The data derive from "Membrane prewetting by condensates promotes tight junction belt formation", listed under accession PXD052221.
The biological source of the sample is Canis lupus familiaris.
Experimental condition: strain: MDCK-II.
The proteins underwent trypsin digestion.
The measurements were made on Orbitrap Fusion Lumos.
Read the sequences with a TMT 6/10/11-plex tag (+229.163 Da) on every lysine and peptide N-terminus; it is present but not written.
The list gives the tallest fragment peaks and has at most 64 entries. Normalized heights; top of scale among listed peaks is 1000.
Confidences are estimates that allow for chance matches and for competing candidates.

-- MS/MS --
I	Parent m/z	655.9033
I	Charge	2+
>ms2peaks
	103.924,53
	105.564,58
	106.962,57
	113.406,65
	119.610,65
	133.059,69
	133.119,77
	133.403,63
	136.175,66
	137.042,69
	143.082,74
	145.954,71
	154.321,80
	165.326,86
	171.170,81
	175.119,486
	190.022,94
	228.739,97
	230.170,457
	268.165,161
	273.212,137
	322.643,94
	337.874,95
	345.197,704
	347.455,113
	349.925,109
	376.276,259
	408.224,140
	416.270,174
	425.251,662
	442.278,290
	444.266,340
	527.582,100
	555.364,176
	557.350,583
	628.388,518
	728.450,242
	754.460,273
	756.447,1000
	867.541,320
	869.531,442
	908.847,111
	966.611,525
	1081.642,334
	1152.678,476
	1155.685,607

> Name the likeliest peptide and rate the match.
DVLAQLPGLR - 99%

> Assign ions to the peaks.
- y1, 175.119
- y4, 442.278
- y5, 555.364
- y7, 754.460
- y8, 867.541
- y9, 966.611
- b1, 345.197
- b2, 444.266
- b3, 557.350
- b4, 628.388
- b5, 756.447
- b6, 869.531
- y4-NH3, 425.251
- a2, 416.270
- a5, 728.450
- internal-LPG, 268.165
- cleaved tag, 230.170

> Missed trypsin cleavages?
Missed cleavages: none.